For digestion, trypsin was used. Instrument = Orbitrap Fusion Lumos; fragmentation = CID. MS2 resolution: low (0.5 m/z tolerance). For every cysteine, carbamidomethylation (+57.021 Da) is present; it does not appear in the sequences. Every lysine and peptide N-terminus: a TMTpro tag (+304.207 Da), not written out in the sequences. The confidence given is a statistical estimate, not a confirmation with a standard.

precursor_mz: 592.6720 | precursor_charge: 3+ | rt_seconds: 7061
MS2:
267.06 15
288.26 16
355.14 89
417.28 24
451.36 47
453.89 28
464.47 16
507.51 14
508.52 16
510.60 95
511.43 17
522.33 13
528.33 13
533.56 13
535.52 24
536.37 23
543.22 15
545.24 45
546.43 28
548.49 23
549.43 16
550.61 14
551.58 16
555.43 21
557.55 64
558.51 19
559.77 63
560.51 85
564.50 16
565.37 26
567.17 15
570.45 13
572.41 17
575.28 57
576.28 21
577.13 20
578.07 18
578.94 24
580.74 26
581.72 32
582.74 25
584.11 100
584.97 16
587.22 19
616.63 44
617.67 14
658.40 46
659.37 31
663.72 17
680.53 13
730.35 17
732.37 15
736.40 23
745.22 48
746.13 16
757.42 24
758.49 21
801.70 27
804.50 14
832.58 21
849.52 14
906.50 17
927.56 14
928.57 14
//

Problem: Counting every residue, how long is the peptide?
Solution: 13 residues in total.

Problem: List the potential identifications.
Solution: MDQGIGLVLQELR (prob. 0.99)

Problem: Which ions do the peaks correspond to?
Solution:
  288.26 y2+
  417.28 y3+
  453.89 b6++
  464.47 y8++
  510.60 b7++
  545.24 y4+
  559.77 b8++
  616.63 b9++
  658.40 y5+
  680.53 b10++
  736.40 b4+
  745.22 b11++
  757.42 y6+
  801.70 b12++
  849.52 b5+
  906.50 b6+
  927.56 y8+

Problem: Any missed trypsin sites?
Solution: None were missed.

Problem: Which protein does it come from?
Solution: N-sulfoglucosamine sulfohydrolase (Sgsh, A0A8I5ZZ84), residues 246 to 258.

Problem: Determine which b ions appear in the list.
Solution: b4, b5, b6, b7, b8, b9, b10, b11 and b12.